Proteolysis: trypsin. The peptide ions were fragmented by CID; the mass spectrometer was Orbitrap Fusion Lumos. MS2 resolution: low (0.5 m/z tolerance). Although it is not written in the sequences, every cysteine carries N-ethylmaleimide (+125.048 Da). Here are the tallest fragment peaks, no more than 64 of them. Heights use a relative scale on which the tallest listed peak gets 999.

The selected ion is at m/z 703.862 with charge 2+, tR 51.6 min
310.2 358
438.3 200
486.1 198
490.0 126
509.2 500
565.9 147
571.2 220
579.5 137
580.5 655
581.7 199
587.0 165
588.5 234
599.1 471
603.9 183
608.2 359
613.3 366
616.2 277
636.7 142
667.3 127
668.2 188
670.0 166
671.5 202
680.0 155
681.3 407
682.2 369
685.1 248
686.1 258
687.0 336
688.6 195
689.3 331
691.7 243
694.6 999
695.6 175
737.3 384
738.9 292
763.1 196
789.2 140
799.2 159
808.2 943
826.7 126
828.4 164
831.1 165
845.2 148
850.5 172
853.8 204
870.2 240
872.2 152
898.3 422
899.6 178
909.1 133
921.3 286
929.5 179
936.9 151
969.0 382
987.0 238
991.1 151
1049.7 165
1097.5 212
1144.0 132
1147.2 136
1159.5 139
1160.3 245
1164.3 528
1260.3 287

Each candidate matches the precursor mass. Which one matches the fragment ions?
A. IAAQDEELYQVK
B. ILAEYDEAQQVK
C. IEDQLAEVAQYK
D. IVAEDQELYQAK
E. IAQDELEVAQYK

Best fit: C
Matched b and y ion counts: 2 for A, 1 for B, 17 for C, 3 for D and 13 for E.

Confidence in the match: 99%
Identified fragments:
310.2,y2
438.3,y3
486.1,b4
509.2,y4
571.2,a5
599.1,b5
608.2,y5
670.0,b6
694.6,p-H2O++
737.3,y6
799.2,b7
808.2,y7
898.3,b8
921.3,y8
1097.5,b10
1164.3,y10
1260.3,b11